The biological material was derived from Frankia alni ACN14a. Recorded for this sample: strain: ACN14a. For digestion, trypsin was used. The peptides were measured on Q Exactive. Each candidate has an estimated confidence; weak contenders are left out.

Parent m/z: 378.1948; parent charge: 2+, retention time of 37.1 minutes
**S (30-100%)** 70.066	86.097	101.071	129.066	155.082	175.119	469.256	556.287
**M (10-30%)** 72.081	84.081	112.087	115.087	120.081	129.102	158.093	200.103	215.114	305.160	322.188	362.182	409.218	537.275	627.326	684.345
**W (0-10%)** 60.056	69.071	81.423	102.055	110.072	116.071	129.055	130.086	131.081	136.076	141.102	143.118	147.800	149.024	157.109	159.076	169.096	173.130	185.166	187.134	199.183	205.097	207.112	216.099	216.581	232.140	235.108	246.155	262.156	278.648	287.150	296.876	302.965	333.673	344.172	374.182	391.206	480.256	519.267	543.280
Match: AGAAFYR
Estimated confidence: 70%
Alternatives: AGAAYFR - 10%; AGAFAYR - 5%; another sequence or form - 15%
Observed mass: 754.375 Da
Fragment annotation for the first candidate:
mz,ion
101.07,a2
112.09,imm(R-NH3)
120.08,imm(F)
129.07,b2
136.08,imm(Y)
157.11,y1-H2O
158.09,y1-NH3
175.12,y1
200.10,b3
278.65,y4++
556.29,y4
627.33,y5
684.35,y6